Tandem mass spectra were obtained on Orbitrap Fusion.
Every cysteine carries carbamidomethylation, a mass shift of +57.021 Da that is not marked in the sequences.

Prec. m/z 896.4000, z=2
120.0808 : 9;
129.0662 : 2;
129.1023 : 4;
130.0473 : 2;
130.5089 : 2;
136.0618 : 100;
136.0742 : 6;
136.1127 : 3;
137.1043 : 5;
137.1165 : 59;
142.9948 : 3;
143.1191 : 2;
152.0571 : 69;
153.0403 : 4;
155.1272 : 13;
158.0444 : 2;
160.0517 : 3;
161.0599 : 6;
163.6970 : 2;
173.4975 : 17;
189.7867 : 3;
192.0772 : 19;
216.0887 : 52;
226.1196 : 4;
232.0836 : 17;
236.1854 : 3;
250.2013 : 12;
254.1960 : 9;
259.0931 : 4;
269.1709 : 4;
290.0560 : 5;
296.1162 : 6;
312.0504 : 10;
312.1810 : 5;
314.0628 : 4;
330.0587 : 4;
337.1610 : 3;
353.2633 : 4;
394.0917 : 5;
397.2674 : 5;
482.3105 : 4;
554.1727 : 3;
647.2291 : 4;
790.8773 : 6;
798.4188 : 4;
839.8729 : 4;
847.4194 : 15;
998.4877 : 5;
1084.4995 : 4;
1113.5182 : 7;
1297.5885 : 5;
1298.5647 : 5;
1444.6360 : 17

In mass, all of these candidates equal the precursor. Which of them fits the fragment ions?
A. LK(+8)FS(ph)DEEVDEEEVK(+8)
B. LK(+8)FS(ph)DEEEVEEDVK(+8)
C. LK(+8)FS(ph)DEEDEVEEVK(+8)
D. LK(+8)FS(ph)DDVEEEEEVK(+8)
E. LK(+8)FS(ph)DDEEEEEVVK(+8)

E

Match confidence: very high, 99%
Fragment matches: y1-H2O 137.12 | y12-H3PO4 1444.64 | precursor-H3PO4++ 847.42 | y1 155.13 | b2 250.20 | Imm-F 120.08 | y2 254.20 | y9 1113.52 | y13-H3PO4++ 790.88 | y8 998.49 | y11-H3PO4 1297.59 | b3 397.27 | y13++ 839.87 | y4 482.31 | y3 353.26 | b10-NH3++ 647.23 | y2-H2O 236.19